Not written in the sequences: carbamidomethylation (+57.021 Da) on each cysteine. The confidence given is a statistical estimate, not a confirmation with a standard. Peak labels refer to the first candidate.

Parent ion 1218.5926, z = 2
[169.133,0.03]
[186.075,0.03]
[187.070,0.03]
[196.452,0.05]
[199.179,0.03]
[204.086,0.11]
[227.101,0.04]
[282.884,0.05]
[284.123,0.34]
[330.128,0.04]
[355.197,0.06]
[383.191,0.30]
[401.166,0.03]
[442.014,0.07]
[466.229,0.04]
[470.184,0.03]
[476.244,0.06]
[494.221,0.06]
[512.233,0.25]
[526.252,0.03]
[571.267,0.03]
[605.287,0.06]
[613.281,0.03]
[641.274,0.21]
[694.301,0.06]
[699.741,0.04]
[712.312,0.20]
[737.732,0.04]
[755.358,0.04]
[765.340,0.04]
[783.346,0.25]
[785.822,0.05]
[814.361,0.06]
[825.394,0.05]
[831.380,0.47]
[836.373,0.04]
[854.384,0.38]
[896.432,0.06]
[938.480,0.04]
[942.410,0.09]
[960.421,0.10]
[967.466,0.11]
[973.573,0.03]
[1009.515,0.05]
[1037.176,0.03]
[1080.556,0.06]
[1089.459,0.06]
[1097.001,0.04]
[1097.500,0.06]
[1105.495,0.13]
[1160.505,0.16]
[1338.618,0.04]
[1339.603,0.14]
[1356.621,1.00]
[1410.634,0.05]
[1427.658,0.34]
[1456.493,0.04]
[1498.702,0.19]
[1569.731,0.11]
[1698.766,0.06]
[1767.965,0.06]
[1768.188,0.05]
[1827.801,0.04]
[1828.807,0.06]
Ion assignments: y4 = 476.244, y5 +E = 605.287, y7 +PE = 831.380, y8 +E = 960.421, y9 +E = 1089.459, y10 +A = 1160.505, y12 +PV = 1356.621, y13 +A = 1427.658, y14 +A = 1498.702, y15 +A = 1569.731, y16 +E = 1698.766, y17 +E = 1827.801, y21 2+ = 1105.495, b9 = 938.480, b10 +A = 1009.515, b11 +A = 1080.556, y7-NH3 = 814.361, y8-H2O = 942.410, y12-H2O = 1338.618, y12-NH3 = 1339.603, y13-NH3 = 1410.634, y21-NH3 2+ = 1097.001, a2 = 199.179, int. GE = 187.070, int. EP = 227.101, int. PGE = 284.123, int. EEA = 330.128, int. PGEV = 383.191, int. EEAA = 401.166, int. PEEN = 470.184, int. PGEVE = 512.233, int. PVAEE = 526.252, int. PGEVEE = 641.274, y21-NH3 2+ M+1 = 1097.500, y17 M+1 = 1828.807
Leading candidate: LIPGEVEEAAAPVAEEPEENNTK, very strong, 99%
Precursor error: +0.1 ppm; Share of listed intensity explained: 69%; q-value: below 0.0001; Order not shown by the fragments: P3-V6, P12-V13, P17-E18, N20-K23

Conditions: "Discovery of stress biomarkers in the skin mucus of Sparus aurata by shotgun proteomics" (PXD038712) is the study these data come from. Sample: Sparus aurata. Conditions of this sample: material: skin mucus; treatment: hypoxia. Proteolytic enzyme: trypsin. Spectra were acquired on Q Exactive.